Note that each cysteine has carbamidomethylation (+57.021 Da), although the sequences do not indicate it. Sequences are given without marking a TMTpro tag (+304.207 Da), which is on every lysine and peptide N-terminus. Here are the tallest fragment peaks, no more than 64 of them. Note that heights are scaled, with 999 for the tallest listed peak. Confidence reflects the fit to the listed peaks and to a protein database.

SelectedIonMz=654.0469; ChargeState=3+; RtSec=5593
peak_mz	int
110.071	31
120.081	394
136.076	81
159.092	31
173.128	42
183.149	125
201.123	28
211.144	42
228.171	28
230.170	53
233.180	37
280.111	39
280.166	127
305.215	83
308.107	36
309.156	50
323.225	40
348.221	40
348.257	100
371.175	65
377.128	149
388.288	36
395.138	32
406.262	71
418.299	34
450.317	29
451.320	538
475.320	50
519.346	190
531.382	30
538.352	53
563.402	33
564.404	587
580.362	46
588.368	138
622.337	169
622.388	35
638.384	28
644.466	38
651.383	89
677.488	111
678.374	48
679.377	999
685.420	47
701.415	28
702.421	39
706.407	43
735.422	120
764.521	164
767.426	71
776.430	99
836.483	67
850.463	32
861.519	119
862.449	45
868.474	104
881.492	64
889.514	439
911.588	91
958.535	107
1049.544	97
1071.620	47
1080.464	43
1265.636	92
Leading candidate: TLCPLCFSILK [0.99]
PTMs: only the fixed ones
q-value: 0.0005
Source protein: Activity-dependent neuroprotector homeobox protein (Adnp, Q9JKL8)
Location: 622-632
Protein's organism: Rattus norvegicus
Order not shown by the fragments: none
Fragment assignments: y1 +K 451.320, y2 +L 564.404, y3 +I 677.488, y4 +S 764.521, y5 +F 911.588, y6 +C 1071.620, b1 +T 406.262, b2 +L 519.346, b3 +C 679.377, b4 +P 776.430, b5 +L 889.514, b6 +C 1049.544, b8-H2O 1265.636, a3 651.383, a5 861.519, internal SI-CO 173.128, internal PL-CO 183.149, internal SI 201.123, internal PL 211.144, internal CF-CO 280.111, internal CF 308.107, internal LCP 371.175, internal CFS-H2O 377.128, internal CFS 395.138, F immonium 120.081, whole tag 305.215

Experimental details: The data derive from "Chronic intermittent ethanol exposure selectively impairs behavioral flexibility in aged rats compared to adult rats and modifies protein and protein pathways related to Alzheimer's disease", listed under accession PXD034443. Sample origin: Rattus norvegicus. Sample details: material: hippocampus; time: aged (70 weeks old at start); tmt mix: ethanol gavage and water gavage rats; fraction: 1. Protease used: trypsin. Spectra from Q Exactive HF.